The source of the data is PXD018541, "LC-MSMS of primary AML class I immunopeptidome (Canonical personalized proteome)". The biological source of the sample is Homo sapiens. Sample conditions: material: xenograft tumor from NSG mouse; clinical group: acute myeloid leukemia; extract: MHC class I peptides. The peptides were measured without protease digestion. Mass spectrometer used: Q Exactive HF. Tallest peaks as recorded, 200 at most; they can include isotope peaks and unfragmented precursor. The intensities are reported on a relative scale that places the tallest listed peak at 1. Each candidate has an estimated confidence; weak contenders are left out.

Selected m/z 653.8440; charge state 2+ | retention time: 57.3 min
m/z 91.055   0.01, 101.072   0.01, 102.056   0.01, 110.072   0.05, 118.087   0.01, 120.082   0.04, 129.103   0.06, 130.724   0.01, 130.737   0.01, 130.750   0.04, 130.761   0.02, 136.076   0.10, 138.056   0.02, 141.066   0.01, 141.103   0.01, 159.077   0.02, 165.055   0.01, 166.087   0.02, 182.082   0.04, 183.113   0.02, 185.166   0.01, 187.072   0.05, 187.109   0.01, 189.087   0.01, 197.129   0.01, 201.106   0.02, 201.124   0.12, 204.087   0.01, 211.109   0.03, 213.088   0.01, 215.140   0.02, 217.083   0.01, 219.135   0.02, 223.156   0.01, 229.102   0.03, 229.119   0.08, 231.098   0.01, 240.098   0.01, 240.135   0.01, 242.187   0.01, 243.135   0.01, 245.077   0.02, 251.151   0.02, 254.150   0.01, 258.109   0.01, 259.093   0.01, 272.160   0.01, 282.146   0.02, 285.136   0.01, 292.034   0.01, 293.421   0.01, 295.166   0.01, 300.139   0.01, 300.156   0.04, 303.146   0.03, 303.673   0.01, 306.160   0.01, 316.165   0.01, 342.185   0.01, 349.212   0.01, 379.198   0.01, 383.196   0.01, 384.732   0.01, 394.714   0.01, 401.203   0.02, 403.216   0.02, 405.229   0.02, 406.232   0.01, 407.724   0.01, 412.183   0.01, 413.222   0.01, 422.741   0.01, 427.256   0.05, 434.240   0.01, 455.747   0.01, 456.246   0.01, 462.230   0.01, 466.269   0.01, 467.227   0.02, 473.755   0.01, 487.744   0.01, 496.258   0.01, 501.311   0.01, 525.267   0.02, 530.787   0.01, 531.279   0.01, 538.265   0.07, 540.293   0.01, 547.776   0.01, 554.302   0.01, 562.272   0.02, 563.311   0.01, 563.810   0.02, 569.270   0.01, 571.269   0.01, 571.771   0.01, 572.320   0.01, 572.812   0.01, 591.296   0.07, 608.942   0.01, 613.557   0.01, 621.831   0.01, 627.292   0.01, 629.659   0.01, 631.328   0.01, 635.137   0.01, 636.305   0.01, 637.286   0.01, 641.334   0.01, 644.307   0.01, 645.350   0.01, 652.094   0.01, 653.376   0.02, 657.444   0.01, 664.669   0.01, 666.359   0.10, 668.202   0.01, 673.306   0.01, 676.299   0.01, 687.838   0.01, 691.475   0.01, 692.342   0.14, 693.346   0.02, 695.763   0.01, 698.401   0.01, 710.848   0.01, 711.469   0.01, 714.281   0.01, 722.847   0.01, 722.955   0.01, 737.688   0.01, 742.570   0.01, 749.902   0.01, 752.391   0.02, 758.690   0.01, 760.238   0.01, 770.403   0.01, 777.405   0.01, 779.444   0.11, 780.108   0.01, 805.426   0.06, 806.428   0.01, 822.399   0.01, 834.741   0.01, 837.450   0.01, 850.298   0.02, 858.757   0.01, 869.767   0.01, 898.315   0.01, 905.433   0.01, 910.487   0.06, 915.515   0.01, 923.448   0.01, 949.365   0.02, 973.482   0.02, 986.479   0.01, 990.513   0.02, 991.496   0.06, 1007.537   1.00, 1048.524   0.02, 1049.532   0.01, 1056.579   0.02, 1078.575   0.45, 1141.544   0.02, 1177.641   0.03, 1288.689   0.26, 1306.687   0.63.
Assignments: 182.082: y1, 467.227: y3, 538.265: y4, 666.359: y5, 779.444: y6, 910.487: y7, 455.747: y7++, 1007.537: y8, 1078.575: y9, 1177.641: y10, 229.119: b2, 300.156: b3, 641.334: b6, 563.311: b10++, 990.513: y8-NH3, 530.787: y9-H2O++, 531.279: y9-NH3++, 211.109: b2-H2O, 282.146: b3-H2O, 379.198: b4-H2O, 554.302: b10-H2O++, 102.056: a1, 201.124: a2, 272.160: a3, 1306.687: precursor, 201.106: internal PM-CO, 229.102: internal PM, 242.187: internal LK, 300.139: internal APM, 342.185: internal PML, 413.222: internal APML, 136.076: immonium Y
Suggested sequence: EVAPMLKAREY (confidence 99%)
Modified residues: none; Mass error: -1.3 ppm; Share of listed intensity explained: 58%; Bonds covered: 9 of 10; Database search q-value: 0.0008